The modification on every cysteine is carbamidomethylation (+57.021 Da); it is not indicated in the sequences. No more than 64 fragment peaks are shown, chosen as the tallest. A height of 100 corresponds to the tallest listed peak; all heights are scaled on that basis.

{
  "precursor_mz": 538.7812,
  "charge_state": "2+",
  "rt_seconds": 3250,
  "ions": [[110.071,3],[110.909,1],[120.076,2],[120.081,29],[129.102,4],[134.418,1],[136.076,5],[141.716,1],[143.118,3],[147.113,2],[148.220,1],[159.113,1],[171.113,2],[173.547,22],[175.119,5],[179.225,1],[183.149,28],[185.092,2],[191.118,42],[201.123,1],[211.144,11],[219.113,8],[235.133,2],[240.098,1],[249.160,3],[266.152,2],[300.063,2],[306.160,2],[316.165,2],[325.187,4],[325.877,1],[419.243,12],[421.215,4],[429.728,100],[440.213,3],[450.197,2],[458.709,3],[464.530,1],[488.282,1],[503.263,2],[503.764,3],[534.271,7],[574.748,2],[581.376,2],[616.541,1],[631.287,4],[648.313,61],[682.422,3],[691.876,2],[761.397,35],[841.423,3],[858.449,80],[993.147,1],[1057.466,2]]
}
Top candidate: AFPLNDLMR (99%)
Elemental formula: C48H77N13O13S
Calculated mass: 1075.5485 Da
Precursor error: -0.6 ppm
Intensity explained: 84%
Cleavages seen: 8 of 8
Observed mass: 1075.548 Da
Fragment annotation: 175.119 = y1 +R, 306.160 = y2 +M, 419.243 = y3 +L, 534.271 = y4 +D, 648.313 = y5 +N, 761.397 = y6 +L, 858.449 = y7 +P, 429.728 = y7²⁺, 503.263 = y8²⁺ +F, 219.113 = b2 +AF, 316.165 = b3 +P, 631.287 = y5-NH3, 841.423 = y7-NH3, 421.215 = y7-NH3²⁺, 191.118 = a2, 183.149 = PL-CO internal, 211.144 = PL internal, 325.187 = PLN internal, 440.213 = PLND internal, 120.081 = imm. F, 503.764 = y8²⁺ M+1

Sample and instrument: The sample under study is from Mus musculus. Digested with trypsin. Fragmentation by HCD; spectra measured on Orbitrap Fusion Lumos.